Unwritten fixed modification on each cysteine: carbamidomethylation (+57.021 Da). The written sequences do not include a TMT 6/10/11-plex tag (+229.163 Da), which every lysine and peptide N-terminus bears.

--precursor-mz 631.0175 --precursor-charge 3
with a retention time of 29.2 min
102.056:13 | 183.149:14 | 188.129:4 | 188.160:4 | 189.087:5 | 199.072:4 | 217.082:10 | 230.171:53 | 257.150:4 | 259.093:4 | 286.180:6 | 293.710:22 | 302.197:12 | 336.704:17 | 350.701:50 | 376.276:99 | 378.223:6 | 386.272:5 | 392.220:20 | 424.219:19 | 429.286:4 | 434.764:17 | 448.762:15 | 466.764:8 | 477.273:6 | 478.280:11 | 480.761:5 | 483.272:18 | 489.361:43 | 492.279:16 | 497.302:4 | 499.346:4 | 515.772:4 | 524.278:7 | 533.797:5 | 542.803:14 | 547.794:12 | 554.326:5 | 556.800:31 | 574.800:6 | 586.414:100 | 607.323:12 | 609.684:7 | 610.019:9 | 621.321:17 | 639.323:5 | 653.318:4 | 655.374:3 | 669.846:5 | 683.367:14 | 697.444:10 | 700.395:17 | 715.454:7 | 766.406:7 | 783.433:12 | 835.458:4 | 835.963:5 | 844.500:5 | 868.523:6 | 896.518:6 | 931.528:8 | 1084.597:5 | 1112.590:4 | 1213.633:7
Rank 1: RGAGEM(+15.99)LSEEPLK (99%)
Elemental formula: C75[13C]8H141N19[15N]2O26S
Error: +1.1 ppm
Explained intensity: 63%
Bond coverage: 10 of 12
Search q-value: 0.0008
Neutral mass: 1890.031 Da
Order not fixed by the main ion series: G2-G4
Labelled peaks: 376.276 y1; 489.361 y2; 586.414 y3; 293.710 y3++; 715.454 y4; 844.500 y5; 931.528 y6; 386.272 b1; 286.180 b4++; 700.395 b5; 350.701 b5++; 424.219 b6++; 480.761 b7++; 524.278 b8++; 653.318 b10++; 697.444 y4-H2O; 497.302 b3-NH3; 554.326 b4-NH3; 683.367 b5-NH3; 783.433 b6-CH4SO; 896.518 b7-CH4SO; 1112.590 b9-CH4SO; 609.684 prec-CH4SO+++; 189.087 SE-CO internal; 199.072 SE-H2O internal; 217.082 SE internal; 259.093 EE internal; 102.056 immonium E; 230.171 whole tag; 610.019 prec-CH4SO+++ 13C

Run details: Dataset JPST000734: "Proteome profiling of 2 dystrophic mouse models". The sample was prepared from Mus musculus. Experimental condition: strain: C57BL/6 background; material: tibialis anterior muscle; health: mixed: healthy and Duchenne muscular dystrophy models; time: 16 weeks of age; multiplexed genotypes: wild type, mdx, mdx52 (3 mice each); fraction: IEF fraction 71. Cleaved with trypsin. Tandem mass spectra were obtained on Q Exactive by means of HCD fragmentation.